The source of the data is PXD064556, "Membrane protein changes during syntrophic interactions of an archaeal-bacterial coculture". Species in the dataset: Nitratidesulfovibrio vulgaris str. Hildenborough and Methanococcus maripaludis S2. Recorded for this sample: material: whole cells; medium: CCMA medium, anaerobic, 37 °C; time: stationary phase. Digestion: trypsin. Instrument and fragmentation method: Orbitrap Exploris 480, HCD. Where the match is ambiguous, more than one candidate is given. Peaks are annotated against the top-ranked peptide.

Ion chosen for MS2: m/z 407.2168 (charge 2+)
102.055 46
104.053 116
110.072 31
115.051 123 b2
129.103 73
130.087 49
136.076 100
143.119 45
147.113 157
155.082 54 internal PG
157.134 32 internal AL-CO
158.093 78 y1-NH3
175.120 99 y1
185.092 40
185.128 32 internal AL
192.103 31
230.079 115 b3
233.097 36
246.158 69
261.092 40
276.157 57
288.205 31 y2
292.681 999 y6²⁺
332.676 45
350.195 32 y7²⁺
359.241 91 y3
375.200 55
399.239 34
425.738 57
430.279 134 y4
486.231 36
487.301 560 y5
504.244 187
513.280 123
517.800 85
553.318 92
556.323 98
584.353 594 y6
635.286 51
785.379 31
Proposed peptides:
* GGDPGAALR, 99%
Formula: C33H56N12O12
Monoisotopic mass: 812.4141 Da
Explained intensity: 62%
Bonds covered: 7 of 8
Protein's organism: Nitratidesulfovibrio vulgaris
Measured neutral mass: 812.419 Da
Order taken from the database: none